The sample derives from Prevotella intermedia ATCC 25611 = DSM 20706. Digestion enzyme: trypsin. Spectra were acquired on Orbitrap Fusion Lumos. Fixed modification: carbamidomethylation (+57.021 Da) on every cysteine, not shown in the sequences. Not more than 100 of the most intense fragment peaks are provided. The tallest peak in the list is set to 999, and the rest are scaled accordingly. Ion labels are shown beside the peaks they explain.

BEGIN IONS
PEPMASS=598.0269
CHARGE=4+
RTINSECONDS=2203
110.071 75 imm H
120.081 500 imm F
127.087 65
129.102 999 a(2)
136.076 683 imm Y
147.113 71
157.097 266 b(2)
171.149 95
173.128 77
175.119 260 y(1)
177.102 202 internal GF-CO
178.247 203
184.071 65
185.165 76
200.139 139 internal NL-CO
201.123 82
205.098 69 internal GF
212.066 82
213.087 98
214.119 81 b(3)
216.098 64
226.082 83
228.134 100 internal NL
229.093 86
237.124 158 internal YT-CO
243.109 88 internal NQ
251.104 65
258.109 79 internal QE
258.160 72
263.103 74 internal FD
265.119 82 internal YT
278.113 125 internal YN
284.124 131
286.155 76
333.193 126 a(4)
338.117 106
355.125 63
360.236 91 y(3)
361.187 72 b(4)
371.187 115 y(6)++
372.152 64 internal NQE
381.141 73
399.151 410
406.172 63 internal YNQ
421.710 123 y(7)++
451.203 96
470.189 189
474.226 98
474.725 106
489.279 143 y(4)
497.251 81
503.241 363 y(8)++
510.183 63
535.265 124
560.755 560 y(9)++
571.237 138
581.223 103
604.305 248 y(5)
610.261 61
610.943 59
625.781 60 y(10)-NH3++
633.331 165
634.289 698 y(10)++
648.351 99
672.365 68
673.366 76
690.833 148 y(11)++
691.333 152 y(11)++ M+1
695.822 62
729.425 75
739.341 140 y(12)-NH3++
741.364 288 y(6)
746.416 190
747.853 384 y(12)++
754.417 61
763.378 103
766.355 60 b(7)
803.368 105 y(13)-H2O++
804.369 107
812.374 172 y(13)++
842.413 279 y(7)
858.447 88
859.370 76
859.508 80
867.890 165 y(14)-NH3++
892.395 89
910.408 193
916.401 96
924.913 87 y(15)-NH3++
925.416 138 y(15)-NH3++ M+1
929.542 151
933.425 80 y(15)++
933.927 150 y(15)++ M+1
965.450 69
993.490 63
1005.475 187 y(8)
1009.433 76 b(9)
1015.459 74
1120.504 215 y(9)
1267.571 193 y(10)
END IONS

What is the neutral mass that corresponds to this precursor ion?
The expression (m/z − 1.00728) × 4 evaluates to 2388.078 Da.

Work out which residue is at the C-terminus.
That is arginine (R).

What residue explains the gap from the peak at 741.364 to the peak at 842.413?
The observed gap, 101.049, agrees with the residue mass of threonine (T), 101.048.

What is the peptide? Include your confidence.
GVGFYNQENLFDYTHDEGKR
Probability correct: 99%
Not ruled out: n/a

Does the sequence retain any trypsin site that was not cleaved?
Uncut after K19; total 1.

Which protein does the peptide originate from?
Nuclease (nucA, A0A140JTF2), residues 37 to 56; the same sequence is also encoded elsewhere (other genes: 11).